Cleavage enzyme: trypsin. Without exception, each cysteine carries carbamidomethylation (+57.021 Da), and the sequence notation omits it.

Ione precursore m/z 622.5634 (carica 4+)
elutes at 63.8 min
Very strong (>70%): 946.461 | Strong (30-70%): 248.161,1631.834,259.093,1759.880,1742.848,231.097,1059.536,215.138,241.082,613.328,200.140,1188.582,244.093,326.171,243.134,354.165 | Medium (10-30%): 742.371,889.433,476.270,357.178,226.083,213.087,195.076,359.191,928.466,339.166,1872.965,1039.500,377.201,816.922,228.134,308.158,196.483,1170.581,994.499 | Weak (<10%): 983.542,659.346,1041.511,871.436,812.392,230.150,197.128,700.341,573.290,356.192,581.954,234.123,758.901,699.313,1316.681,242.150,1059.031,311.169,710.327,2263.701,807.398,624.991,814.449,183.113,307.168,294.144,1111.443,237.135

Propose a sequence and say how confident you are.
EEIENLQDSLKEIGFEHVETK
Match probability: 0.99

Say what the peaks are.
NL-CO internal (200.14); EI-CO internal (215.14); EN-H2O internal (226.08); NL internal (228.13); y2-H2O+ (230.15); a2+ (231.10); HV internal (237.14); b2-H2O+ (241.08); LQ internal (242.15); EI internal (243.13); EN internal (244.09); y2+ (248.16); b2+ (259.09); y5++ (307.17); IEN-H2O internal (339.17); b3-H2O+ (354.17); NLQ internal (356.19); IEN internal (357.18); y3-H2O+ (359.19); y3+ (377.20); y4+ (476.27); y5+ (613.33); y16+++ (624.99); b6-H2O+ (710.33); y6+ (742.37); y13++ (758.90); y7-H2O+ (871.44); y7+ (889.43); y8+ (946.46); y9+ (1059.54); y10-H2O+ (1170.58); y10+ (1188.58); y11+ (1316.68); y14+ (1631.83); y15-NH3+ (1742.85); y15+ (1759.88); y16+ (1872.97)

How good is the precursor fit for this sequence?
The computed m/z is 622.5617; the error is therefore +2.7 ppm.